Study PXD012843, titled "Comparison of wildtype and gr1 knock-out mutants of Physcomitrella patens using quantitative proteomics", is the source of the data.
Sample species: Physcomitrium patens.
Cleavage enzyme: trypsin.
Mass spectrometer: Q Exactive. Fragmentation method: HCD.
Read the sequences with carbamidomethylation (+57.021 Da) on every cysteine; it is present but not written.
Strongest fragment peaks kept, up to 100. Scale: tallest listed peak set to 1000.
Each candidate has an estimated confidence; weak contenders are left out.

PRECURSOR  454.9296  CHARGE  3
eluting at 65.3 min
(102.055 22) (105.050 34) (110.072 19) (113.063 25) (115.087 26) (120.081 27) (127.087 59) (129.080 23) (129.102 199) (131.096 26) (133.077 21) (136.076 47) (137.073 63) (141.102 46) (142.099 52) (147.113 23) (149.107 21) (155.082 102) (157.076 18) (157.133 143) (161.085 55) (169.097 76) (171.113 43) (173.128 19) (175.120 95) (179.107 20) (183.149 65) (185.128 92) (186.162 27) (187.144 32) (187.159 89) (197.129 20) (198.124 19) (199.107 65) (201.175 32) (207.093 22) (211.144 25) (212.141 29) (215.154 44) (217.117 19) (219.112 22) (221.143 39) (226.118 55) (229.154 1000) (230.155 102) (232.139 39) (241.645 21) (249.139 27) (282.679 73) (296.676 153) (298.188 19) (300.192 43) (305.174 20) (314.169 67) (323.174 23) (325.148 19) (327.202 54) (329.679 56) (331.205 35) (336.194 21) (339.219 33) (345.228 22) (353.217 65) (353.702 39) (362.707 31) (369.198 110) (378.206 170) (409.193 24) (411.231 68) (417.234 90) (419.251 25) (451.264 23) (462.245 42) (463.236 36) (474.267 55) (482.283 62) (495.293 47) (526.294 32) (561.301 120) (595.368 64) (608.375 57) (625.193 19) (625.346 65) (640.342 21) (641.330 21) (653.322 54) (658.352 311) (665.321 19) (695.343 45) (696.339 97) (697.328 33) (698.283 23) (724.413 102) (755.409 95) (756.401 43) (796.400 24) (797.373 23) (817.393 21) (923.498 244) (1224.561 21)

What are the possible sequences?
LPTKPAPPSEAVR - 99%

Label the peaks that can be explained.
102.055 immonium E; 175.120 y(1); 183.149 a(2); 211.144 b(2); 327.202 internal PTK; 329.679 y(6)²⁺; 345.228 y(3); 353.217 b(7)²⁺; 369.198 y(7)-H2O²⁺; 378.206 y(7)²⁺; 417.234 y(12)³⁺; 462.245 y(9)²⁺; 474.267 y(4); 495.293 internal PTKPA; 526.294 y(10)²⁺; 561.301 y(5); 608.375 b(6); 625.346 y(12)²⁺; 640.342 y(6)-H2O; 641.330 y(6)-NH3; 658.352 y(6); 755.409 y(7); 923.498 y(9)